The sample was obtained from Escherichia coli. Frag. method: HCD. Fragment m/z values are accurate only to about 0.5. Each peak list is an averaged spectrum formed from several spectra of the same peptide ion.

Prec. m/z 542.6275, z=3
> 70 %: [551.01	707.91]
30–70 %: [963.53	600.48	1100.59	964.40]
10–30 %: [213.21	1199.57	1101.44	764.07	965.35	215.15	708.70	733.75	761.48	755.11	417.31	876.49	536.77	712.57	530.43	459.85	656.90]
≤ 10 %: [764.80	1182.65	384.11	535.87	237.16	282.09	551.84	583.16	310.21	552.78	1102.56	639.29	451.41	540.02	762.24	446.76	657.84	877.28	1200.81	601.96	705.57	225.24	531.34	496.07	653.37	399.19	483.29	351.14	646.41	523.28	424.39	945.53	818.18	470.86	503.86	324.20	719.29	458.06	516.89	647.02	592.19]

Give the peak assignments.
| m/z | ion |
|---|---|
| 213.21 | b2 |
| 417.31 | y3 |
| 424.39 | b8-H2O++ |
| 530.43 | y4 |
| 536.77 | p-H2O+++ |
| 551.01 | y9++ |
| 600.48 | y10++ |
| 656.90 | y11++ |
| 755.11 | y13-H2O++ |
| 761.48 | y6 |
| 764.07 | y13++ |
| 876.49 | y7 |
| 945.53 | y8-H2O |
| 963.53 | y8 |
| 964.40 | y8 13C |
| 1100.59 | y9 |
| 1101.44 | y9 13C |
| 1182.65 | y10-NH3 |
| 1199.57 | y10 |

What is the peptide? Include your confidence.
VLTIVHSDC(cam)ALLER
Probability: 0.99

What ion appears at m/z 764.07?
That's y13++ at m/z 764.07, in other words the last 13 residues (LTIVHSDCALLER), charge 2+.